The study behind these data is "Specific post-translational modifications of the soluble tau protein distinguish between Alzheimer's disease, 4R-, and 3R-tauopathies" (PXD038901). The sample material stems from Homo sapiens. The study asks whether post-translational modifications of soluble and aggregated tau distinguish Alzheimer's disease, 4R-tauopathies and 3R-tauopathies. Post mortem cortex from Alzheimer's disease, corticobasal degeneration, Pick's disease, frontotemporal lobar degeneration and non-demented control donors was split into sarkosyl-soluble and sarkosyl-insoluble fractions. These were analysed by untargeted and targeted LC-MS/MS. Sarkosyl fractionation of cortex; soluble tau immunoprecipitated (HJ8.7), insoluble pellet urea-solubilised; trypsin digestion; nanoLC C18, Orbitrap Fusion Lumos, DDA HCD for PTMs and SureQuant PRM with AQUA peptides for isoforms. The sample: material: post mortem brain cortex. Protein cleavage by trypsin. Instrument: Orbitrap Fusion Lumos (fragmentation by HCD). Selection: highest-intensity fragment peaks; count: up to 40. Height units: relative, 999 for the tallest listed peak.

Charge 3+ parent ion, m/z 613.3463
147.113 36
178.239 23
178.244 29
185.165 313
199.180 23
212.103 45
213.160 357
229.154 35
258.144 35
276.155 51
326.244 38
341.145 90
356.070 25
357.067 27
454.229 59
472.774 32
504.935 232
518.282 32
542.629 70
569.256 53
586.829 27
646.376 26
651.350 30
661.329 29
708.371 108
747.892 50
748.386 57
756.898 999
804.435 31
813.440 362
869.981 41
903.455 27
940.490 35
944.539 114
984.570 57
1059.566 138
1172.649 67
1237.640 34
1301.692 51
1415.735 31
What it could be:
  VLLPNEIDGLQKLEEK [99%]
Molecular formula: C82H140N20O27
Precursor mass error: -1.4 ppm
Matched intensity: 91%
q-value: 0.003
Measured neutral mass: 1837.017 Da
Fragment ions: y1 = 147.113 | a2 = 185.165 | int(PN) = 212.103 | b2 = 213.160 | y2-H2O = 258.144 | y2 = 276.155 | b3 = 326.244 | int(PNE) = 341.145 | int(LPNE) = 454.229 | y8++ = 472.774 | y13+++ = 504.935 | y4 = 518.282 | y14+++ = 542.629 | int(PNEID) = 569.256 | y10++ = 586.829 | y5 = 646.376 | y11++ = 651.350 | y12++ = 708.371 | y13-H2O++ = 747.892 | y13-NH3++ = 748.386 | y13++ = 756.898 | y14-H2O++ = 804.435 | y14++ = 813.440 | y15++ = 869.981 | y8 = 944.539 | y9 = 1059.566 | y10 = 1172.649 | y11 = 1301.692 | y12 = 1415.735